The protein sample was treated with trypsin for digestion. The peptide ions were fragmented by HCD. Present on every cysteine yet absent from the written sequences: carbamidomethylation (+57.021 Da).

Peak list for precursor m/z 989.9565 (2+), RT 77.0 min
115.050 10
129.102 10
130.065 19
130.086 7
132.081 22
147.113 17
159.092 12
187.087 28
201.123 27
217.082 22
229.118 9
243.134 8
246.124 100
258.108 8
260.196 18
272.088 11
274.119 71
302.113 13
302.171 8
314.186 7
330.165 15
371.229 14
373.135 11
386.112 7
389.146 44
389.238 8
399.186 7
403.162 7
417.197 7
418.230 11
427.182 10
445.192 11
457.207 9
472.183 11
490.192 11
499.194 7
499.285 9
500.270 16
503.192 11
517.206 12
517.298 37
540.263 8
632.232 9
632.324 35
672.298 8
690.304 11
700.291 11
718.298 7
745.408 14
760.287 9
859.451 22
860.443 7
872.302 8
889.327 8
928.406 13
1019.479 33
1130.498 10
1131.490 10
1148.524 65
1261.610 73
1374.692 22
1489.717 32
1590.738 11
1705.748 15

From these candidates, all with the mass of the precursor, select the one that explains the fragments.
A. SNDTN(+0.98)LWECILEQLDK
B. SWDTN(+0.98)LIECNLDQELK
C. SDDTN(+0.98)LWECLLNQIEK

SWDTN(+0.98)LIECNLDQELK, labeled B. How many b and y ions does each candidate match? 3 for A, 16 for B and 3 for C.

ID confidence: confident, 99%
What each peak is: 129.102 [y1-H2O] | 130.086 [y1-NH3] | 147.113 [y1] | 159.092 [imm. W] | 201.123 [int. N(+0.98)L-CO] | 217.082 [int. DT] | 229.118 [int. N(+0.98)L] | 243.134 [int. IE] | 246.124 [a2] | 258.108 [int. QE] | 260.196 [y2] | 274.119 [b2] | 302.113 [int. WD] | 330.165 [int. TN(+0.98)L] | 371.229 [y3-H2O] | 373.135 [int. DQE] | 389.146 [b3] | 389.238 [y3] | 403.162 [int. WDT] | 445.192 [int. DTN(+0.98)L] | 472.183 [b4-H2O] | 490.192 [b4] | 499.285 [y4-H2O] | 500.270 [y4-NH3] | 503.192 [int. CNLD] | 517.206 [int. IECN] | 517.298 [y4] | 632.324 [y5] | 690.304 [a6] | 700.291 [b6-H2O] | 718.298 [b6] | 745.408 [y6] | 859.451 [y7] | 1019.479 [y8] | 1131.490 [y9-NH3] | 1148.524 [y9] | 1261.610 [y10] | 1374.692 [y11] | 1489.717 [y12]